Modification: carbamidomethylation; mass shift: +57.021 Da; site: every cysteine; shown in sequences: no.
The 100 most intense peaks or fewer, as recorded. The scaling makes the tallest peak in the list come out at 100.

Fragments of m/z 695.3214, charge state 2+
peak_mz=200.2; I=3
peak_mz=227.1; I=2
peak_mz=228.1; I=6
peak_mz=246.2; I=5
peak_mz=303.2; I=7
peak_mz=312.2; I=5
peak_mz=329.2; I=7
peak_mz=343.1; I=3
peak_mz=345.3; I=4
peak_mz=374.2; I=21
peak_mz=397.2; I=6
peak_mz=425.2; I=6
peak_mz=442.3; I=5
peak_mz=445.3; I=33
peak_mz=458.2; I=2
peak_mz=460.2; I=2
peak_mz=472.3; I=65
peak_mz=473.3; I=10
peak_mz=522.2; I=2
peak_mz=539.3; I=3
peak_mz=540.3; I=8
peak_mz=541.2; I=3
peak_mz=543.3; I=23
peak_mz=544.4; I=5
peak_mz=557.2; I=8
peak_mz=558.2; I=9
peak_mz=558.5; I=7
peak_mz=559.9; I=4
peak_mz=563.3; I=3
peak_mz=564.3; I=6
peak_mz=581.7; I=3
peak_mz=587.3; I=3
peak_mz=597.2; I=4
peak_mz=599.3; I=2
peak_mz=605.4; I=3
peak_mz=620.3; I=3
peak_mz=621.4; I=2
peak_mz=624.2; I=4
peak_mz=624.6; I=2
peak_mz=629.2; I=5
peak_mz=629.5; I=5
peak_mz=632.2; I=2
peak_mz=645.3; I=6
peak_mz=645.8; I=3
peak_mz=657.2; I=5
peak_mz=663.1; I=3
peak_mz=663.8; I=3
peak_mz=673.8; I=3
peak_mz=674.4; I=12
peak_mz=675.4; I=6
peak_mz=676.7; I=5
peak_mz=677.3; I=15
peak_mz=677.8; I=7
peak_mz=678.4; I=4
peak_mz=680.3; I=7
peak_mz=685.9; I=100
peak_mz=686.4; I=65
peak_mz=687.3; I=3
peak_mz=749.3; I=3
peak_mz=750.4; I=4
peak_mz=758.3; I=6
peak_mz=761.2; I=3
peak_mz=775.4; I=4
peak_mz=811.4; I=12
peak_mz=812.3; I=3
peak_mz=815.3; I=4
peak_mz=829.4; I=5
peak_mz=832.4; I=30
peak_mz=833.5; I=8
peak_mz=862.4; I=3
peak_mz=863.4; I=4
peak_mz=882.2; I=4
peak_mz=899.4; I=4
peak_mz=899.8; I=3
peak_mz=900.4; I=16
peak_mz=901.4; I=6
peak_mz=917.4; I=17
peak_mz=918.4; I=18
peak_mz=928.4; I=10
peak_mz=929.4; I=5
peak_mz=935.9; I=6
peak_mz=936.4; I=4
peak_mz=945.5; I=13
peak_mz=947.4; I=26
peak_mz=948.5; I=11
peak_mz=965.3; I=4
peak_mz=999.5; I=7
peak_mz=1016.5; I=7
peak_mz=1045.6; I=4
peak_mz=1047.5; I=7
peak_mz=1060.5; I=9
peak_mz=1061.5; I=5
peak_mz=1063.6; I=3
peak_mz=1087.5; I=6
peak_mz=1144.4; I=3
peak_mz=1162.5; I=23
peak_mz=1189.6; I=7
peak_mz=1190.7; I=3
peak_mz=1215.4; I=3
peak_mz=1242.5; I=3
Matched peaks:
685.9	prec-H2O++
472.3	b4
445.3	y4
832.4	b7
1162.5	y10
374.2	y3
918.4	y8
917.4	a8
900.4	y8-H2O
945.5	b8
473.3	b4 isotope
928.4	b8-NH3
558.2	y5
833.5	b7 isotope
540.3	y5-H2O
1016.5	b9
1047.5	y9
999.5	b9-NH3
303.2	y2
758.3	y7
1087.5	b10
228.1	b2
929.4	b8-NH3 isotope
815.3	b7-NH3
200.2	a2
343.1	b3
761.2	b6
541.2	y5-H2O isotope
632.2	b5
Assignment: NLDECEALAAQR (very strong, 99%)
Mods: only the fixed ones
Calculated mass: 1388.6354 Da
Precursor error: -5.2 ppm
Matched intensity: 51%
Cleavages seen: 9 of 11
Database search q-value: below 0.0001
Source protein: peptidylprolyl isomerase (AB1Y20_005427, A0AB34J6I3)
Measured neutral mass: 1388.628 Da

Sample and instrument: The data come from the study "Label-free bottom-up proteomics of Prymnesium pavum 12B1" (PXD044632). Organism of origin: Prymnesium parvum. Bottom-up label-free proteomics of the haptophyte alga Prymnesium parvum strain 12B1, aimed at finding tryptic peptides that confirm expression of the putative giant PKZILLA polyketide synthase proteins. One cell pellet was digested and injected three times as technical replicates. Conditions of this sample: strain: 12B1; material: lyophilized cell pellet; extract: tryptic peptides (urea/SDS lysate). Peptides were produced with trypsin as the protease. Spectra were acquired by CID fragmentation; the instrument was Orbitrap Fusion. Fragment masses are of low resolution, good to about 0.5 m/z.